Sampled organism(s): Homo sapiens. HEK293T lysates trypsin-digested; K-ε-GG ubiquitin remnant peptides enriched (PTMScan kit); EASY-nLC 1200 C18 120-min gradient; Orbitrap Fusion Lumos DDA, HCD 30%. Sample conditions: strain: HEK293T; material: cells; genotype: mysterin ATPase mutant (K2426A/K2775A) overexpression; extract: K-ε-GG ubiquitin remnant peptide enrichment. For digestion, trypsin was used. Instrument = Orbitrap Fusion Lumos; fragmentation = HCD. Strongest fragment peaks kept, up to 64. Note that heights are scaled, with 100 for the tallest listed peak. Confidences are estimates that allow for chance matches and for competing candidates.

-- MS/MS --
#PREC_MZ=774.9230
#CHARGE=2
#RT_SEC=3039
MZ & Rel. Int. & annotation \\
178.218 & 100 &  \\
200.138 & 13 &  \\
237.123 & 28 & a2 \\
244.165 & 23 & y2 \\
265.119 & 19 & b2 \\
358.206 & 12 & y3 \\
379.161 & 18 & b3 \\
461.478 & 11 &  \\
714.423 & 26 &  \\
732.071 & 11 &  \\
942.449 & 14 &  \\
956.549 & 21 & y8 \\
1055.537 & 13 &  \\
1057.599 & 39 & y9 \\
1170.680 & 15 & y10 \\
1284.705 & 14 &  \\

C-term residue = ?
It is lysine (K).

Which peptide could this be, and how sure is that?
TYNITK[GG]SVAVNPK
Conf.: very high, 99%

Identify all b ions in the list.
b2 and b3.

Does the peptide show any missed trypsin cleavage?
There are none.

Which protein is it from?
Structural maintenance of chromosomes protein 4 (SMC4, Q9NTJ3), residues 1268 to 1280.

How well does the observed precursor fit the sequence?
The error is +0.4 ppm relative to the theoretical m/z of 774.9227.